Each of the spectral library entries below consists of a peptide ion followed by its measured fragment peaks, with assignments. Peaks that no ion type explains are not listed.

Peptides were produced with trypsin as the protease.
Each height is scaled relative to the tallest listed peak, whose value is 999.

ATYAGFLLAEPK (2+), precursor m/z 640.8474
1) [120.080,59] imm F
2) [129.102,56] y1-H2O
3) [136.075,999] imm Y
4) [147.112,50] y1
5) [155.081,48] b2-H2O
6) [173.094,169] b2
7) [205.096,17] int. GF
8) [207.113,168] int. YA-CO
9) [226.156,46] y2-H2O
10) [233.164,27] int. FL-CO
11) [235.108,99] int. YA
12) [237.123,109] int. TY-CO
13) [244.166,396] y2
14) [247.108,26] int. TY-H2O
15) [261.161,19] int. FL
16) [265.118,45] int. TY
17) [276.135,26] int. AGF
18) [292.131,49] int. YAG
19) [318.148,362] b3-H2O
20) [336.155,87] b3
21) [355.197,143] y3-H2O
22) [373.208,52] y3
23) [389.221,67] int. AGFL
24) [444.246,166] y4
25) [557.330,154] y5
26) [670.413,207] y6
27) [817.481,143] y7
28) [874.504,731] y8
29) [945.539,532] y9
30) [1108.599,204] y10
Assignment confidence: very high

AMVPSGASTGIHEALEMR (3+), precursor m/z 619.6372
1) [110.071,122] imm H
2) [203.085,610] b2
3) [302.154,71] b3
4) [306.160,170] y2
5) [748.367,246] y6
6) [885.425,602] y7
7) [998.517,94] y8
8) [1055.531,287] y9
9) [1138.577,97] y10-H2O
10) [1156.589,299] y10
11) [1243.612,215] y11
12) [1314.652,75] y12
13) [1371.667,422] y13
14) [1440.700,113] y14-H2O
15) [1458.701,871] y14
16) [1537.740,124] y15-H2O
17) [1555.755,999] y15
Assignment confidence: very high